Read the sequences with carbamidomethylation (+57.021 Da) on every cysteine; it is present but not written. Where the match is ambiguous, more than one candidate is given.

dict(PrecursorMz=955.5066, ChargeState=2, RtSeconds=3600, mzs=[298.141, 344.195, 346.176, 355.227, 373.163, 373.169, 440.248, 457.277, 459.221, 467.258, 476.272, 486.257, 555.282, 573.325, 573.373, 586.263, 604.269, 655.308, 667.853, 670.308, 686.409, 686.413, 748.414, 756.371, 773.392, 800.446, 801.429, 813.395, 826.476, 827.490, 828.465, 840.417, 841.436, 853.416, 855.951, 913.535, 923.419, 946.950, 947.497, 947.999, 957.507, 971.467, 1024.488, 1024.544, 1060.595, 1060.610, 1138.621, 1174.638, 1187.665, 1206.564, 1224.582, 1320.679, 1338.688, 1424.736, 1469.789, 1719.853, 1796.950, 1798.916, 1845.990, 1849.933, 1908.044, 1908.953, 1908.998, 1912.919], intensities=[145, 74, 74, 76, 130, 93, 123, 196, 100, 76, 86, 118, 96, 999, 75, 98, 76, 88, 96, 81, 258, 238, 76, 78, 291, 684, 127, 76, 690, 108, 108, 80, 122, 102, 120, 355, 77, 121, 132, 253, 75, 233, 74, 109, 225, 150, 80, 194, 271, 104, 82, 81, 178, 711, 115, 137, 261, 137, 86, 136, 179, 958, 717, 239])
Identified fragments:
| m/z | ion |
|---|---|
| 476.272 | y4 |
| 573.325 | y5 |
| 686.409 | y6 |
| 800.446 | y7 |
| 913.535 | y8 |
| 457.277 | y8^2 |
| 1060.610 | y9 |
| 1174.638 | y10 |
| 1424.736 | y12 |
| 373.169 | b4 |
| 486.257 | b5 |
| 1224.582 | b11 |
| 1320.679 | y11-NH3 |
| 555.282 | b6-H2O |
| 1206.564 | b11-H2O |
Putative peptide: GIN[+0.9840]SISYNFLNLPSEIK (very likely)
Elemental formula: C87H136N20O28 | Calculated mass: 1908.9833 Da | Matched intensity: 34% | Precursor neutral mass: 1908.999 Da | Order not fixed by the main ion series: G1-S4, S6-Y7, S14-K17

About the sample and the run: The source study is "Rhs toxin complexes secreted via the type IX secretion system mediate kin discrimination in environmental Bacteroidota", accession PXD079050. The sample originates from Chryseobacterium nematophagum. Experimental condition: material: culture supernatant (secreted proteins); genotype: wild type; time: overnight culture; extract: TCA precipitation. Proteolytic enzyme: trypsin. MS instrument: timsTOF HT.